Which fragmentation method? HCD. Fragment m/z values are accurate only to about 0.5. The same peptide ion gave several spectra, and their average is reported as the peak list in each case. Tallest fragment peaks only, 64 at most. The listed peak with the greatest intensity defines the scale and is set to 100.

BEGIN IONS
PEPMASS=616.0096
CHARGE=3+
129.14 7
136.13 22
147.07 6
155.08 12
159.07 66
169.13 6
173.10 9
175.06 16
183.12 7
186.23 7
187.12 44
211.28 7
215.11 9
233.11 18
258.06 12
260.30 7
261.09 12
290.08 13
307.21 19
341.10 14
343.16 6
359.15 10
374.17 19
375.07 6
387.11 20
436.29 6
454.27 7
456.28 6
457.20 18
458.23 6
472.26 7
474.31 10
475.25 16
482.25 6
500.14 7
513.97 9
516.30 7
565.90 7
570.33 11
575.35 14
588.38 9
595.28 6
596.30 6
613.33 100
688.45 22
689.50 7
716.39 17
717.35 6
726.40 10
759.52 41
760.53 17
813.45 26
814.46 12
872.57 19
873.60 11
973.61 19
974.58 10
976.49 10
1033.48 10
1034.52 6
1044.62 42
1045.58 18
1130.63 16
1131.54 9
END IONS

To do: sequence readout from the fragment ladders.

Charge 3+ and m/z 616.0096 put the neutral mass of the precursor at 1845.007 Da.

y-ion ladder, read starting at the C-terminus, from H2O plus a proton (19.018):
y1 175.06: +156.04 = R
y2 290.08: +115.02 = D
y4 516.30: +226.22 = a gap, perhaps E + P, or L/I + L/I
y5 613.33: +97.03 = P
y6 726.40: +113.07 = L/I
y8 976.49: +250.09 = a gap, perhaps C + F, or C + M(+15.99), or H + L/I, or S + Y
y10 1130.63: +154.14 = a gap, perhaps G + P
Intact peptide (MH+) less the final y ion: 715.38 = residues left unassigned

From the N-terminus, the b series, with one proton (1.007) as its origin:
b2 261.09: +260.08 = a gap, perhaps E + M, or F + L/I, or L/I + M(+15.99), or P + Y
b3 374.17: +113.08 = L/I
b4 475.25: +101.08 = T
b5 588.38: +113.13 = L/I
b6 716.39: +128.01 = K/Q

That gives [260.08]LTL(K/Q)[154.14][250.09]LP[226.22]DR; these steps do not settle the rest. L stands for leucine or isoleucine, which have the same mass.

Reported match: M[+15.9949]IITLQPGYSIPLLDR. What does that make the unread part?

M[+15.9949]I weighs 260.119, for the gap of 260.08.
PG weighs 154.074, for the gap of 154.14.
YS weighs 250.095, for the gap of 250.09.
LL weighs 226.168, for the gap of 226.22.
The peptide's calculated mass is 1845.007 Da.

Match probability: 99%
Labelled peaks:
- 136.13: imm(Y)
- 175.06: y1
- 233.11: a2
- 261.09: b2
- 290.08: y2
- 307.21: y5++
- 374.17: b3
- 375.07: b3 isotope
- 457.20: b4-H2O
- 458.23: b4-H2O isotope
- 475.25: b4
- 516.30: y4
- 565.90: y10++
- 570.33: b5-H2O
- 588.38: b5
- 595.28: y5-H2O
- 596.30: y5-NH3
- 613.33: y5
- 716.39: b6
- 717.35: b6 isotope
- 726.40: y6
- 813.45: y7 or b7
- 976.49: y8
- 1033.48: b9 or y9
- 1130.63: y10
- 1131.54: y10 isotope